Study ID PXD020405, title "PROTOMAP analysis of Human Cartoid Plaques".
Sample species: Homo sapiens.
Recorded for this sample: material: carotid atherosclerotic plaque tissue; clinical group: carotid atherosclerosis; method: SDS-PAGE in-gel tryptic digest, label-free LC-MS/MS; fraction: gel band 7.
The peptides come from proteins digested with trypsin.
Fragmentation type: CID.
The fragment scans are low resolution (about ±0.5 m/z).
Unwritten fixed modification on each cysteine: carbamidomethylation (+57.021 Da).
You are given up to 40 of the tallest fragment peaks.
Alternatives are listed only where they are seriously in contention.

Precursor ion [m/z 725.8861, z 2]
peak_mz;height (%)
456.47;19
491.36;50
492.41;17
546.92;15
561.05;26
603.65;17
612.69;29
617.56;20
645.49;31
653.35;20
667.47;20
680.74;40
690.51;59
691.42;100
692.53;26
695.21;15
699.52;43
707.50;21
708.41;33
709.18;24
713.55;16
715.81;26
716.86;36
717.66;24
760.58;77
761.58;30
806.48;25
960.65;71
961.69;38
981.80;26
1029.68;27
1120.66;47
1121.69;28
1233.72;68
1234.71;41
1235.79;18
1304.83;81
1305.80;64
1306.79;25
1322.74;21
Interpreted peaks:
* 491.36 = y4
* 691.42 = y6
* 806.48 = y7
* 645.49 = b5
* 760.58 = b6
* 960.65 = b8
* 1120.66 = b9
* 561.05 = b9++
* 1233.72 = b10
* 1304.83 = b11
* 617.56 = a5 or b10++
* 716.86 = p-H2O++
* 492.41 = y4 13C
* 692.53 = y6 13C
* 761.58 = b6 13C
* 961.69 = b8 13C
* 1121.69 = b9 13C
* 1234.71 = b10 13C
* 1305.80 = b11 13C
Call: LLFRDDTVCLAK
Assignment confidence: high, 90%
Elemental formula: C64H107N17O19S
Precursor mass error: -5.1 ppm
Bond coverage: 6 of 11
Measured neutral mass: 1449.758 Da